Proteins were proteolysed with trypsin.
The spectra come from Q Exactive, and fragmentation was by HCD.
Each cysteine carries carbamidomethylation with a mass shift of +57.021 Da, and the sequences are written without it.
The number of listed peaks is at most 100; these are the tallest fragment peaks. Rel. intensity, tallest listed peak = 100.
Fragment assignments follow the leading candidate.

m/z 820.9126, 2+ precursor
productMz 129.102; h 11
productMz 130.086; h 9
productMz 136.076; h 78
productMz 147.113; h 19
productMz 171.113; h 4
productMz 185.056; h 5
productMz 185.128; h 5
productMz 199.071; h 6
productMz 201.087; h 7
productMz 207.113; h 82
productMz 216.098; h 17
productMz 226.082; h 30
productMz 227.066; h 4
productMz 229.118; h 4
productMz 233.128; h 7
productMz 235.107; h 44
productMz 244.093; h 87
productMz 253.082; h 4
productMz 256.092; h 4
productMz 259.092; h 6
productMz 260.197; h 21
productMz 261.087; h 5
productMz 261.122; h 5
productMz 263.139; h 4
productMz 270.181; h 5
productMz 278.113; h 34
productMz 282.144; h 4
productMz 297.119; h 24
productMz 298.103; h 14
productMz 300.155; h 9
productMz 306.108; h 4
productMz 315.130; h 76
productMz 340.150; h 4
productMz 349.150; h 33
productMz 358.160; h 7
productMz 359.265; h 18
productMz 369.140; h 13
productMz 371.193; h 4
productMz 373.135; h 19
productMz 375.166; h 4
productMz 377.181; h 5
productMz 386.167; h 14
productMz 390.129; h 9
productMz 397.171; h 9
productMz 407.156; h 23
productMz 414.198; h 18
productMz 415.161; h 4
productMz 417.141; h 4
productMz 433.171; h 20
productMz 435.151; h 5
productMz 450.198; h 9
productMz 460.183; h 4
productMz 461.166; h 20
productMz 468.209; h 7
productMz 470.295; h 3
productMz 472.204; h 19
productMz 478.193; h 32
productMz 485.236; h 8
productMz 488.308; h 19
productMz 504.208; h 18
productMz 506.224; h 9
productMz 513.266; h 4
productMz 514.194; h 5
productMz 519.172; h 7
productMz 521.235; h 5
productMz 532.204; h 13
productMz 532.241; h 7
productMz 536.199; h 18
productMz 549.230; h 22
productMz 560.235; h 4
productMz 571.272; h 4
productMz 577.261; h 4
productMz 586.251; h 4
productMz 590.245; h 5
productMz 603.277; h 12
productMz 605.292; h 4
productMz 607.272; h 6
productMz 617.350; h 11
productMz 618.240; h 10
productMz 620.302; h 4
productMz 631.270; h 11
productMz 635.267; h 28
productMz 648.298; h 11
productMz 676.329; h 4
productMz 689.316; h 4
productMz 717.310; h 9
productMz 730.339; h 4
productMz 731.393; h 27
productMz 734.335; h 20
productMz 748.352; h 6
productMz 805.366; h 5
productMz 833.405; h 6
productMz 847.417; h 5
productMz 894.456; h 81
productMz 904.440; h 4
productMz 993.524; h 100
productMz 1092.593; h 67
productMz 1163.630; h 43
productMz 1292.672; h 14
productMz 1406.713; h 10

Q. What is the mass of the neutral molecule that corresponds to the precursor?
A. (m/z − 1.00728) × 2 = 1639.811 Da.

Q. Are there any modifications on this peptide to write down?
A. Yes, report deamidation on Q4.

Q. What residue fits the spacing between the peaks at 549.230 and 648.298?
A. It works out to 99.068, which fits valine (V) (residue mass 99.068).

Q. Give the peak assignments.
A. y8 = 993.524, internal-NQ(deam) = 244.093, a2 = 207.113, y7 = 894.456, imm. Y = 136.076, internal-NQ(deam)A = 315.130, y9 = 1092.593, b2 = 235.107, y10 = 1163.630, internal-YN = 278.113, b3 = 349.150, b4 = 478.193, y6 = 731.393, internal-YNQ(deam) = 407.156, b5 = 549.230, y2 = 260.197, b4-17 = 461.166, internal-NEEV = 472.204, internal-NEE = 373.135, y4 = 488.308, y1 = 147.113, y3 = 359.265, internal-YNEE = 536.199, internal-NQ(deam)AV = 414.198, internal-NQ(deam)-28 = 216.098, y11 = 1292.672, b5-17 = 532.204, b6-17 = 631.270, y1-18 = 129.102, y5 = 617.350, b6 = 648.298, y12 = 1406.713, y1-17 = 130.086, internal-VYNE = 506.224, a4 = 450.198, internal-Q(deam)AV = 300.155, internal-Q(deam)A = 201.087, internal-EEV = 358.160, internal-EE = 259.092, a5 = 521.235, internal-VYN = 377.181, internal-AVV = 270.181, b4-18 = 460.183, internal-EV = 229.118, internal-AV = 171.113, b7-17 = 730.339, internal-EEV-18 = 340.150, a6 = 620.302, internal-VY = 263.139, y4-18 = 470.295

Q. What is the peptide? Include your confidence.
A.
1. AYNQ(deam)AVVYNEEVIK: 99%

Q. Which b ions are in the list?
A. b2, b3, b4, b5 and b6.